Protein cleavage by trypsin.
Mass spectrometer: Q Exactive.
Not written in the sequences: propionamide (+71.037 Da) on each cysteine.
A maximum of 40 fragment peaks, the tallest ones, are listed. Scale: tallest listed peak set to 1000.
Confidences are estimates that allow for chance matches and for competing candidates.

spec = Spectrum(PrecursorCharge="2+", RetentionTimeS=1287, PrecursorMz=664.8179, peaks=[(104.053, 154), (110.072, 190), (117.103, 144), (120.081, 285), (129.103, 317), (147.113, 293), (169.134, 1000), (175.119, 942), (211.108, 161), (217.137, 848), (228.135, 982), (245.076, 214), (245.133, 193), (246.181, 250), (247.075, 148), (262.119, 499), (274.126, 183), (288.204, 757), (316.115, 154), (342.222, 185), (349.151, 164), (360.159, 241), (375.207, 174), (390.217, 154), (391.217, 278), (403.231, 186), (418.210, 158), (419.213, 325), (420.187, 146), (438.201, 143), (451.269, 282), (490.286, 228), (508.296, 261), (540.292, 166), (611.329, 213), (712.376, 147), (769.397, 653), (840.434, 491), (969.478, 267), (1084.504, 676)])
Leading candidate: LMDEAGTAHLDR
Certainty: firm
Modifications: none; Calculated mass: 1327.6190 Da; Precursor error: +1.7 ppm; Bonds covered: 9 of 11; Stretches of unproven order: L1-M2, L10-D11
Identified fragments: 104.053 immonium M, 110.072 immonium H, 175.119 y1, 217.137 a2, 245.076 int. DE, 245.133 b2, 247.075 int. MD, 316.115 int. DEA, 360.159 b3, 403.231 y3, 540.292 y4, 611.329 y5, 712.376 y6, 769.397 y7, 840.434 y8, 969.478 y9, 1084.504 y10